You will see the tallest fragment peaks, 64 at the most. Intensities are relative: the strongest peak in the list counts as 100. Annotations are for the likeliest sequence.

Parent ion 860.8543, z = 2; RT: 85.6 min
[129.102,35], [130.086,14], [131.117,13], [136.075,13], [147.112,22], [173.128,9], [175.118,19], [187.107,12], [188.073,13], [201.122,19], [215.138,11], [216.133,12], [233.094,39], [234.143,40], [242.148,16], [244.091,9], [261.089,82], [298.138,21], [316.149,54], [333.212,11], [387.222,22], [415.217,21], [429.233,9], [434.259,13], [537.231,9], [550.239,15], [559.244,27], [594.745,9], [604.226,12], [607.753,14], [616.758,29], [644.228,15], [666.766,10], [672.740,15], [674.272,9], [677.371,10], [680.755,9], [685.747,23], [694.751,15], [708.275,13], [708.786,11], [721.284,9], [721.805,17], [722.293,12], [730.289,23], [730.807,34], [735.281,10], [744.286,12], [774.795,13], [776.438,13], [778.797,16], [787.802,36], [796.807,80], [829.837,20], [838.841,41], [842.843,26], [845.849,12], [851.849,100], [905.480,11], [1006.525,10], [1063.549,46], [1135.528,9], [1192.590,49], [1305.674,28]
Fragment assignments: no assignments
Shortlist: unassigned

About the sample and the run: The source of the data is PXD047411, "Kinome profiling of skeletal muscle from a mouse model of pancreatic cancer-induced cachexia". Taxon: Mus musculus. Recorded for this sample: strain: C57BL/6J; material: quadriceps muscle; extract: multiplexed kinase inhibitor bead enrichment. Digestion enzyme: trypsin. Peptides were fragmented with HCD and the spectra were recorded on Q Exactive HF.